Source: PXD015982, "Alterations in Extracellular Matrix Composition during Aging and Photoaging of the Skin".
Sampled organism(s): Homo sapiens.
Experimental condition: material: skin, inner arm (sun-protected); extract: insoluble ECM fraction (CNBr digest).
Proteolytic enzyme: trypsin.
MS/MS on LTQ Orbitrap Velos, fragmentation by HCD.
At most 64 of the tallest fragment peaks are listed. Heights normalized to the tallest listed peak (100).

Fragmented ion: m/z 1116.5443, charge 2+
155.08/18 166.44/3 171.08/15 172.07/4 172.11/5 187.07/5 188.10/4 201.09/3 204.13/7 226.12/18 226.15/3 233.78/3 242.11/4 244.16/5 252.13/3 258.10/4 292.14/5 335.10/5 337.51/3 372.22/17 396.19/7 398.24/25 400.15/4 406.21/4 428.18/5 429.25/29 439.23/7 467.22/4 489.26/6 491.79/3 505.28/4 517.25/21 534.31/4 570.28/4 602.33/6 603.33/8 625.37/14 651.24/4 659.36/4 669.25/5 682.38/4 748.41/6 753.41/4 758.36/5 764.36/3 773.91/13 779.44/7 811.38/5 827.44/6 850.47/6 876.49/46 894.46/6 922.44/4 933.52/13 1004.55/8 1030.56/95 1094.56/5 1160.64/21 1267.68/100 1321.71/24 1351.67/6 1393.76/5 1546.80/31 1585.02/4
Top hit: GENGSP[+15.9949]GAPGAPGHPGPPGPVGPAGK - moderate
Neutral mass: 2231.074 Da
Fragment assignments:
- 155.08: PG internal
- 171.08: P[+15.9949]G internal
- 172.07: NG internal
- 187.07: b2
- 201.09: SP[+15.9949] internal
- 204.13: y2
- 226.12: GAP internal
- 242.11: P[+15.9949]GA internal
- 252.13: PGP internal
- 258.10: GSP[+15.9949] internal
- 292.14: PGH internal
- 372.22: y4
- 396.19: P[+15.9949]GAPG internal
- 406.21: PGPPG internal
- 429.25: y5
- 467.22: P[+15.9949]GAPGA internal
- 505.28: PPGPVG internal
- 517.25: PGAPGH internal
- 625.37: y7
- 669.25: b8-NH3
- 682.38: y8
- 773.91: y18++
- 779.44: y9
- 876.49: y10
- 894.46: y21++
- 922.44: b22-NH3++
- 933.52: y11
- 1030.56: y12
- 1321.71: y15
- 1546.80: y18